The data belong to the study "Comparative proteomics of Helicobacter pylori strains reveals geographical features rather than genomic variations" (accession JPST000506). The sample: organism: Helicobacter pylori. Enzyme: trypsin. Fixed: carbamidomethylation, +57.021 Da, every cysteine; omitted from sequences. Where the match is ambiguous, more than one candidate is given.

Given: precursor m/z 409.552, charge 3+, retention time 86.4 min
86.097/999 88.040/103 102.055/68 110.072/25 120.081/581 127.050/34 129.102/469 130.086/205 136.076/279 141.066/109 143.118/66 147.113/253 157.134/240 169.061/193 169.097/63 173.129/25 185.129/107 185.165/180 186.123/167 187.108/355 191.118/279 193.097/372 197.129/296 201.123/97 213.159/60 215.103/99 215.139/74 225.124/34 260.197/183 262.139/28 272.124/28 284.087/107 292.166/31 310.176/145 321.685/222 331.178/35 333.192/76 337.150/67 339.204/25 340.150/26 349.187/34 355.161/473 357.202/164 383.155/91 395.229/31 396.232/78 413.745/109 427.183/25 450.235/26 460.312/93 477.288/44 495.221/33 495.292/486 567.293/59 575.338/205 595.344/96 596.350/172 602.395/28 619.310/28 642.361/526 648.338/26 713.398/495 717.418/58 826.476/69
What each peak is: [(147.11, "y1"), (310.18, "y2"), (495.29, "y4"), (642.36, "y5"), (321.69, "y5²⁺"), (713.40, "y6"), (357.20, "y6²⁺"), (826.48, "y7"), (413.75, "y7²⁺"), (129.10, "y1-H2O"), (130.09, "y1-NH3"), (292.17, "y2-H2O"), (169.06, "b2-H2O"), (284.09, "b3-H2O"), (383.16, "b4-H2O"), (450.24, "b9-H2O²⁺"), (102.06, "a1"), (157.13, "int IA-CO"), (185.13, "int IA"), (185.17, "int VI-CO"), (186.12, "int GK"), (187.11, "int DV-CO"), (213.16, "int VI"), (215.10, "int DV"), (272.12, "int GDV"), (333.19, "int FGK"), (349.19, "int GKY"), (86.10, "imm. L/I"), (88.04, "imm. D"), (120.08, "imm. F"), (136.08, "imm. Y")]
Ranking: {"EGDVIAFGKYK": "99%"}
Modified residues: none; Molecular formula: C57H87N13O17; Bond coverage: 6 of 10; Species: Helicobacter pylori